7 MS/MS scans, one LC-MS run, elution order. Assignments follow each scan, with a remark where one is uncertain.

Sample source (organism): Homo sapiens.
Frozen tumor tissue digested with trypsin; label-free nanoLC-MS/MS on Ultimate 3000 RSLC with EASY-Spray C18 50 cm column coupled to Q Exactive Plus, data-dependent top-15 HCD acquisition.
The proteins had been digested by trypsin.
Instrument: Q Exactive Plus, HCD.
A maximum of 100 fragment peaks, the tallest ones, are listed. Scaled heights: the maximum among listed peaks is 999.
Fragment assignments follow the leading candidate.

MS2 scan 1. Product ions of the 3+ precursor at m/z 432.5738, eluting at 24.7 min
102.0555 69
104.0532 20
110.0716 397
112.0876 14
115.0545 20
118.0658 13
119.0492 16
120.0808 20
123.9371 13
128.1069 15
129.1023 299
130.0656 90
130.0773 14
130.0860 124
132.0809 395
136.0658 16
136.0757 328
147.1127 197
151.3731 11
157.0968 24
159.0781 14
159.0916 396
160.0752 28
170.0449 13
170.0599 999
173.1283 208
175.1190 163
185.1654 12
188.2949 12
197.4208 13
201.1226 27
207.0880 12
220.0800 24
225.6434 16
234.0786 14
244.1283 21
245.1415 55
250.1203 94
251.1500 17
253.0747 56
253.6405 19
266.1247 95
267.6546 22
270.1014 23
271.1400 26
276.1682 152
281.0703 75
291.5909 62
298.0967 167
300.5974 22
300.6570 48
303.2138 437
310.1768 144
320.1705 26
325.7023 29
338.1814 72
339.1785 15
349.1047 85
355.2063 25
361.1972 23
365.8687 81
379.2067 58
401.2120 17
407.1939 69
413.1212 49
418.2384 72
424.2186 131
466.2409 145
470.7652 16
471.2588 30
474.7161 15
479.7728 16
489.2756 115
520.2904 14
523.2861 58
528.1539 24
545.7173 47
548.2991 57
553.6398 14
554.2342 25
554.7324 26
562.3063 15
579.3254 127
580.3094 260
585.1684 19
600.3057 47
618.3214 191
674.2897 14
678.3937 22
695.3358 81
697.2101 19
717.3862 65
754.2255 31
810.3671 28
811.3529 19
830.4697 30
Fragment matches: y1 = 147.11, y3 = 489.28, y3^2 = 245.14, y4 = 618.32, y5 = 717.39, y7^2 = 479.77, b3 = 338.18, b5 = 579.33, b6 = 678.39, y1-H2O = 129.10, y1-NH3 = 130.09, y3-H2O = 471.26, y4-H2O = 600.31, y4-H2O^2 = 300.66, y7-H2O^2 = 470.77, b2-H2O = 207.09, b3-H2O = 320.17, b5-NH3 = 562.31, imm E = 102.06, imm H = 110.07, imm R-NH3 = 112.09
Proposed peptide: SHLIQVERE[+57.0215]K [0.40] / SLHIQVERE[+57.0215]K [0.10]
Two adjacent residues could be the other way round.

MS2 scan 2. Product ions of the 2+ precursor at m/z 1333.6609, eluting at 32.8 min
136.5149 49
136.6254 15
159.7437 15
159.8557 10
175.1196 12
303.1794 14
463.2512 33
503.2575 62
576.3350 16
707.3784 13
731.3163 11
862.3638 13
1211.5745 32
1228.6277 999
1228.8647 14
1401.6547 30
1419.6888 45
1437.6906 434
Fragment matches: no assignments
Proposed peptide: no confident match

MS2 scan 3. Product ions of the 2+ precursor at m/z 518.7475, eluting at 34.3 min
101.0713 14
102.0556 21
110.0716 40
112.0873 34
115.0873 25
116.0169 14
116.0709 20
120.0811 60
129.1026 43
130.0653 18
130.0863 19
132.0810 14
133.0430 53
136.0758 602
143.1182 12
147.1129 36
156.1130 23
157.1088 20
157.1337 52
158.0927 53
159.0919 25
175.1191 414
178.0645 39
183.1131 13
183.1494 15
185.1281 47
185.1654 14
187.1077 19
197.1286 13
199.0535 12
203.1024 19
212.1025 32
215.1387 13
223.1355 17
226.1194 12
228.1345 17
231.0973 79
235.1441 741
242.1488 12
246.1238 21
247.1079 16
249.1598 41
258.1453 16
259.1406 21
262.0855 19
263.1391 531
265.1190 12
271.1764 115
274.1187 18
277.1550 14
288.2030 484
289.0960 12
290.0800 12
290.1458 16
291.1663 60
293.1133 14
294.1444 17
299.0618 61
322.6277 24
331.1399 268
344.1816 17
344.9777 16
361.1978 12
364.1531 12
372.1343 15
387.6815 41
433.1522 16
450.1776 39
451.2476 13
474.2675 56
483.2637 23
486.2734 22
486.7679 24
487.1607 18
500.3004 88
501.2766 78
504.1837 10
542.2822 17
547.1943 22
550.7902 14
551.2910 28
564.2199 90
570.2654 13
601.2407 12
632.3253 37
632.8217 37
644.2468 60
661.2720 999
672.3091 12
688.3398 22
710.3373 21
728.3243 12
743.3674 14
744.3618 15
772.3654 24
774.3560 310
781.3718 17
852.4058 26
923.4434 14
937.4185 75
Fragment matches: y1 = 175.12, y2 = 290.15, y3 = 450.18, y4 = 564.22, y5 = 661.27, y5^2 = 331.14, y6 = 774.36, y6^2 = 387.68, y7 = 937.42, b2 = 263.14, y1-H2O = 157.11, y1-NH3 = 158.09, y3-NH3 = 433.15, y4-NH3 = 547.19, y5-NH3 = 644.25, y5-NH3^2 = 322.63, a2 = 235.14, internal-PN = 212.10, internal-YL-CO = 249.16, internal-YL = 277.16, internal-PNC[+57.0215] = 372.13, internal-PNC[+57.0215]D = 487.16, imm R-NH3 = 112.09, imm C(cam) = 133.04, imm Y = 136.08
Proposed peptide: VYLPNC[+57.0215]DR [0.99]

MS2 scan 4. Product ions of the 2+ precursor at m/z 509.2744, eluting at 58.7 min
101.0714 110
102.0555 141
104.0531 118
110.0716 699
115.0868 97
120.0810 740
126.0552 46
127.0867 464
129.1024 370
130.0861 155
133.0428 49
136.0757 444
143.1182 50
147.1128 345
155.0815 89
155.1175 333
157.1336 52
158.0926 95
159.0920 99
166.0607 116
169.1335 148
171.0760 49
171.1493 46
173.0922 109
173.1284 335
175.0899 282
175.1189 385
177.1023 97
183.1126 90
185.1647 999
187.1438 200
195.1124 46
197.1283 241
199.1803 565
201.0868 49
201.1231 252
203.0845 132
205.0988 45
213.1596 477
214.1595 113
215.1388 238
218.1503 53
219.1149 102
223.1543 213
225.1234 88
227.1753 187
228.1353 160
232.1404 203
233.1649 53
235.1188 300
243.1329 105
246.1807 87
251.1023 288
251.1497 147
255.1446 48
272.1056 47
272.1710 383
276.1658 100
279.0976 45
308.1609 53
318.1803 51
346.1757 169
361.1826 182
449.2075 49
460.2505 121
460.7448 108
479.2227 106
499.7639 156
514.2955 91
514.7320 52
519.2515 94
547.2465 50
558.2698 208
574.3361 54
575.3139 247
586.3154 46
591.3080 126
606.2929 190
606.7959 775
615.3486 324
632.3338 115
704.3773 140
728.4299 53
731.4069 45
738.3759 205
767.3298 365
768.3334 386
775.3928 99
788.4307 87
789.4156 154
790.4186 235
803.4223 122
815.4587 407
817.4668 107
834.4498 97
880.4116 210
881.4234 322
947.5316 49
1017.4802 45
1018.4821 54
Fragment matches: y1 = 175.12, y2 = 272.17, y4 = 514.30, y5 = 615.35, y6 = 728.43, y7 = 815.46, b2 = 203.08, y1-NH3 = 158.09, y2-NH3 = 255.14, b3-H2O = 272.11, a2 = 175.09, imm E = 102.06, imm M = 104.05
Proposed peptide: AMSLTIEPR [0.90]

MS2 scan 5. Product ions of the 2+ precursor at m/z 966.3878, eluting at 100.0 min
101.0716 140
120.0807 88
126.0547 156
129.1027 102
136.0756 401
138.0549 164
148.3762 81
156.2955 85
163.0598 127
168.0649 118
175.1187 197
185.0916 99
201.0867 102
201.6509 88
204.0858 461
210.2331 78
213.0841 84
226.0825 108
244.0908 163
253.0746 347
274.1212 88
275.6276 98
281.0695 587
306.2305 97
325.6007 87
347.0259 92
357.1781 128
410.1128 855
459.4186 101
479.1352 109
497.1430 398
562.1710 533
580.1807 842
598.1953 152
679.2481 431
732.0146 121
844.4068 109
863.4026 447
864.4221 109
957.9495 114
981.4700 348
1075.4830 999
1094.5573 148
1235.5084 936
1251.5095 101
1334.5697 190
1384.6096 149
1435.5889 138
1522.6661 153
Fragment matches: y1 = 175.12, y6 = 863.40, y8 = 1075.48, y9 = 1235.51, y10 = 1334.57, y12 = 1522.67, b2 = 281.07, b3 = 410.11, b4 = 497.14, b5 = 598.20, b4-H2O = 479.14, b5-H2O = 580.18, b6-H2O = 679.25, a2 = 253.07, imm Q = 101.07, imm F = 120.08, imm Y = 136.08
Proposed peptide: C[+39.9949]HESTVC[+57.0215]PDYQSYFR [0.75]

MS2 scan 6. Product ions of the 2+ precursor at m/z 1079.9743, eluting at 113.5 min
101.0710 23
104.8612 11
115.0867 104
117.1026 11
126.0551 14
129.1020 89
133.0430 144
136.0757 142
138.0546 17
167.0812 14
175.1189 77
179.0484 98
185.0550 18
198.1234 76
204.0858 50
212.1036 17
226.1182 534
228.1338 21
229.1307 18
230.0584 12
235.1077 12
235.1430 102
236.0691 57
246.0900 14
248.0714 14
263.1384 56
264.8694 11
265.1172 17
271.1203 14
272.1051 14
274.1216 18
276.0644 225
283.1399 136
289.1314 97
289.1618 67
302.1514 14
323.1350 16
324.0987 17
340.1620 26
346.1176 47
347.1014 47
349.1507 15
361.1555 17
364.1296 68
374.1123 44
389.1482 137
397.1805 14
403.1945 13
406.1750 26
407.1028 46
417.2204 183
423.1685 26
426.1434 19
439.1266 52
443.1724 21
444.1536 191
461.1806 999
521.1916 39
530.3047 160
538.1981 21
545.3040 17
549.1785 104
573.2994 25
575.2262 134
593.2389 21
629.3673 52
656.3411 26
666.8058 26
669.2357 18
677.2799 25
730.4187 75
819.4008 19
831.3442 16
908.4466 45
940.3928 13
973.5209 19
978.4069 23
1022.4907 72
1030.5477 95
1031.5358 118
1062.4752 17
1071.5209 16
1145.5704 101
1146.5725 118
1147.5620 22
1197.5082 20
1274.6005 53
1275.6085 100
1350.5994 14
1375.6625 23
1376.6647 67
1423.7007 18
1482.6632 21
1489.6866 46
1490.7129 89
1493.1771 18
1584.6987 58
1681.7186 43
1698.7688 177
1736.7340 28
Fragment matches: y1 = 179.05, y2 = 236.07, y3 = 364.13, y4 = 461.18, y5 = 575.23, y14 = 1482.66, b2 = 276.06, b3 = 389.15, b4 = 549.18, b5 = 677.28, b7 = 831.34, b8 = 978.41, b12 = 1350.60, b14 = 1584.70, b15 = 1698.77, y3-H2O = 346.12, y3-NH3 = 347.10, y4-H2O = 443.17, y4-NH3 = 444.15, y10-H2O = 1062.48, b12-H2O^2 = 666.81, b15-NH3 = 1681.72, a1 = 133.04, a2 = 248.07, a3 = 361.16, internal-PQ-CO = 198.12, internal-NP = 212.10, internal-PQ = 226.12, internal-YA = 235.11, internal-TY = 265.12, internal-LC[+57.0215] = 274.12, internal-ANP = 283.14, internal-C[+57.0215]K = 289.13, internal-PGF = 302.15, internal-NPQ = 340.16, internal-YAN = 349.15, internal-NPQG = 397.18, internal-PGFT = 403.19, internal-PGFTGL = 573.30, imm Q = 101.07, imm Y = 136.08
Proposed peptide: C[+57.0215]DLC[+57.0215]KPGFTGLTYANPQGC[+57.0215] [0.99]

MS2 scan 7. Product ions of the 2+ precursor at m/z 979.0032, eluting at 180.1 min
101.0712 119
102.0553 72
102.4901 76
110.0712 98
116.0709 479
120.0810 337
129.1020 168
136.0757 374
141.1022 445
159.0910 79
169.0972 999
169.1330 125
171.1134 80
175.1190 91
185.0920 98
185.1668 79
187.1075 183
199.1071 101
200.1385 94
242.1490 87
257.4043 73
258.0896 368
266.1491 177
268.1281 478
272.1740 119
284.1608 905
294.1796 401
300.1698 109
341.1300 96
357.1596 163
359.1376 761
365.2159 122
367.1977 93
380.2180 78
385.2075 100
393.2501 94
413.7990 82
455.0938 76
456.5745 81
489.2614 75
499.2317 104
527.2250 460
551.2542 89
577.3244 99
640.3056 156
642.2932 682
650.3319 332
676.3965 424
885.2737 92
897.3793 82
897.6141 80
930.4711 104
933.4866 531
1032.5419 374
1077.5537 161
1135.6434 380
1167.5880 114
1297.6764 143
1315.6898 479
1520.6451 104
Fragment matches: y1 = 116.07, y2 = 187.11, y4 = 385.21, y6 = 642.29, b3 = 284.16, b6 = 577.32, b7 = 676.40, b9 = 933.49, b10 = 1032.54, b13 = 1315.69, y2-H2O = 169.10, y4-H2O = 367.20, y5-H2O = 527.23, b3-H2O = 266.15, b4-H2O = 365.22, b13-H2O = 1297.68, a2 = 169.13, internal-VPP = 294.18, internal-PC[+57.0215]T-H2O = 341.13, internal-VPC[+57.0215] = 357.16, internal-PC[+57.0215]T = 359.14, internal-VPPV = 393.25, internal-PPVPC[+57.0215]V = 650.33
Proposed peptide: VPSVPPVPC[+57.0215]VPSVPC[+57.0215]TPAP [0.99]